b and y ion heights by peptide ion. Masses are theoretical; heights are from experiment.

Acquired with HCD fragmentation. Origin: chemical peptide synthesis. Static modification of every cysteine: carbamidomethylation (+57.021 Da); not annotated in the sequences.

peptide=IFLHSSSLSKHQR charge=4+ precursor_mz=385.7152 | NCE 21
(583.805 : 0.22) = y10++;
(568.331 : 0.20) = y4;
(515.275 : 0.20) = y9++;
(476.257 : 1.00) = y12+++;
(471.759 : 0.05) = y8++;
(440.236 : 0.08) = y3;
(428.243 : 0.03) = y7++;
(427.234 : 0.37) = y11+++;
(389.539 : 0.32) = y10+++;
(303.178 : 0.05) = y2;
(261.160 : 0.05) = b2;
(220.622 : 0.07) = y3++;
(175.119 : 0.06) = y1

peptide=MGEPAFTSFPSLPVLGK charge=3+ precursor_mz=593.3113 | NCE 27
(957.577 : 0.05) = y9;
(821.350 : 0.02) = b8;
(810.508 : 0.70) = y8;
(734.318 : 0.02) = b7;
(730.911 : 0.02) = y14++;
(713.456 : 0.15) = y7;
(626.424 : 0.06) = y6;
(513.340 : 0.24) = y5;
(479.292 : 0.08) = y9++;
(405.758 : 1.00) = y8++;
(318.112 : 0.08) = b3;
(317.218 : 0.05) = y3;
(257.173 : 0.05) = y5++;
(204.134 : 0.04) = y2;
(189.069 : 0.07) = b2;
(147.113 : 0.03) = y1

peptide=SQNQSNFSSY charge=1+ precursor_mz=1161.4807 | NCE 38
(545.231 : 0.07) = b5;
(458.199 : 0.13) = b4;
(330.141 : 0.50) = b3;
(269.113 : 0.07) = y2;
(216.098 : 1.00) = b2;
(182.081 : 0.07) = y1

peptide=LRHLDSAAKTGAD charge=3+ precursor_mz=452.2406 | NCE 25
(864.469 : 0.06) = b8;
(835.379 : 0.19) = y9;
(793.432 : 0.04) = b7;
(720.352 : 0.36) = y8;
(635.362 : 0.13) = b5;
(633.320 : 0.21) = y7;
(621.315 : 0.06) = y12++;
(611.339 : 0.12) = b12++;
(575.820 : 0.04) = b11++;
(562.283 : 0.56) = y6;
(547.309 : 0.05) = b10++;
(543.265 : 0.04) = y11++;
(520.335 : 0.08) = b4;
(491.246 : 0.13) = y5;
(432.738 : 0.07) = b8++;
(407.251 : 0.37) = b3;
(397.219 : 0.20) = b7++;
(363.151 : 0.06) = y4;
(361.701 : 0.31) = b6++;
(360.680 : 0.08) = y8++;
(318.185 : 1.00) = b5++;
(317.164 : 0.06) = y7++;
(281.645 : 0.03) = y6++;
(270.192 : 0.06) = b2;
(260.671 : 0.12) = b4++;
(205.082 : 0.04) = y2;
(204.129 : 0.06) = b3++;
(134.045 : 0.20) = y1

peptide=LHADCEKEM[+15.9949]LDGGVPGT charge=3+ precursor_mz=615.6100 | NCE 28
(1472.615 : 0.01) = b13;
(1358.572 : 0.01) = b11;
(1243.545 : 0.01) = b10;
(1130.460 : 0.02) = b9;
(983.425 : 0.01) = b8;
(863.382 : 0.01) = b16++;
(854.383 : 0.02) = b7;
(786.345 : 0.18) = b14++;
(736.811 : 0.19) = b13++;
(726.288 : 0.06) = b6;
(708.300 : 0.02) = b12++;
(704.808 : 0.06) = y13++;
(679.789 : 0.07) = b11++;
(622.276 : 0.03) = b10++;
(597.245 : 0.03) = b5;
(565.734 : 0.03) = b9++;
(492.216 : 0.01) = b8++;
(437.214 : 0.04) = b4;
(373.208 : 0.01) = y4;
(322.187 : 0.07) = b3;
(274.140 : 1.00) = y3;
(251.150 : 0.29) = b2;
(177.087 : 0.02) = y2;
(120.066 : 0.04) = y1

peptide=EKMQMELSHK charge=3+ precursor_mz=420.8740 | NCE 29
(744.371 : 0.30) = y6;
(648.284 : 0.03) = b5;
(613.330 : 0.66) = y5;
(566.286 : 0.08) = y9++;
(517.244 : 0.17) = b4;
(502.239 : 0.09) = y8++;
(484.288 : 1.00) = y4;
(389.185 : 0.09) = b3;
(371.204 : 0.65) = y3;
(284.172 : 0.52) = y2;
(258.145 : 0.08) = b2;
(242.648 : 0.18) = y4++;
(186.106 : 0.02) = y3++;
(147.113 : 0.31) = y1

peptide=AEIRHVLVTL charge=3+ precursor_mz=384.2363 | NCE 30
(918.552 : 0.06) = b8;
(819.484 : 0.43) = b7;
(706.399 : 0.82) = b6;
(607.331 : 1.00) = b5;
(510.303 : 0.03) = b9++;
(470.272 : 0.10) = b4;
(459.780 : 0.10) = b8++;
(410.245 : 0.64) = b7++;
(353.703 : 0.80) = b6++;
(304.169 : 0.28) = b5++;
(233.150 : 0.07) = y2;
(201.087 : 0.06) = b2;
(132.102 : 0.57) = y1

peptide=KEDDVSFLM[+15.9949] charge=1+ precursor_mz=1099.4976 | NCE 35
(934.452 : 0.58) = b8;
(821.368 : 0.67) = b7;
(674.299 : 0.46) = b6;
(612.306 : 0.05) = y5;
(587.267 : 0.89) = b5;
(513.238 : 0.13) = y4;
(488.199 : 1.00) = b4;
(426.206 : 0.15) = y3;
(373.172 : 0.75) = b3;
(279.137 : 0.62) = y2;
(258.145 : 0.30) = b2;
(166.053 : 0.53) = y1

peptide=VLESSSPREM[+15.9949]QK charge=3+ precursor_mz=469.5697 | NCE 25
(1065.499 : 0.01) = y9;
(978.467 : 0.01) = y8;
(891.435 : 0.01) = y7;
(804.403 : 0.01) = y6;
(654.317 : 0.30) = y11++;
(597.775 : 1.00) = y10++;
(566.769 : 0.02) = b10++;
(551.249 : 0.01) = y4;
(533.253 : 0.21) = y9++;
(489.737 : 0.03) = y8++;
(446.221 : 0.02) = y7++;
(429.234 : 0.01) = b4;
(422.207 : 0.01) = y3;
(402.705 : 0.01) = y6++;
(342.202 : 0.01) = b3;
(275.171 : 0.01) = y2;
(213.160 : 0.17) = b2;
(147.113 : 0.01) = y1

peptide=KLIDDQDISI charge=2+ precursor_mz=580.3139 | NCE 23
(1028.526 : 0.34) = b9;
(941.494 : 1.00) = b8;
(918.441 : 0.01) = y8;
(828.410 : 0.41) = b7;
(805.357 : 0.01) = y7;
(713.383 : 0.03) = b6;
(585.324 : 0.02) = b5;
(514.767 : 0.25) = b9++;
(471.251 : 0.05) = b8++;
(470.297 : 0.03) = b4;
(447.245 : 0.01) = y4;
(414.709 : 0.06) = b7++;
(355.270 : 0.06) = b3;
(332.218 : 0.02) = y3;
(242.186 : 0.02) = b2;
(219.134 : 0.82) = y2;
(132.102 : 0.21) = y1

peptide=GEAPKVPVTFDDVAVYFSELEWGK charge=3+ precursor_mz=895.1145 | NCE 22
(1525.790 : 0.04) = b15;
(1427.721 : 0.05) = y12;
(1426.721 : 0.06) = b14;
(1355.684 : 0.06) = b13;
(1328.652 : 0.31) = y11;
(1269.115 : 0.02) = b23++;
(1257.615 : 0.38) = y10;
(1256.616 : 0.11) = b12;
(1240.605 : 0.09) = b22++;
(1158.547 : 0.79) = y9;
(1147.565 : 0.15) = b21++;
(1141.589 : 0.03) = b11;
(1026.502 : 0.09) = b19++;
(995.483 : 0.55) = y8;
(961.980 : 0.06) = b18++;
(918.464 : 0.20) = b17++;
(879.493 : 0.11) = b9;
(848.415 : 0.42) = y7;
(844.930 : 0.35) = b16++;
(778.446 : 0.11) = b8;
(763.398 : 0.78) = b15++;
(761.383 : 0.18) = y6;
(714.364 : 0.55) = y12++;
(713.864 : 1.00) = b14++;
(678.346 : 0.49) = b13++;
(664.830 : 0.14) = y11++;
(632.340 : 0.12) = y5;
(629.311 : 0.23) = y10++;
(628.812 : 0.40) = b12++;
(582.325 : 0.12) = b6;
(579.777 : 0.06) = y9++;
(571.298 : 0.03) = b11++;
(519.256 : 0.26) = y4;
(513.785 : 0.01) = b10++;
(483.256 : 0.02) = b5;
(390.214 : 0.43) = y3;
(258.108 : 0.06) = b3;
(204.134 : 0.33) = y2;
(187.071 : 0.03) = b2;
(147.113 : 0.04) = y1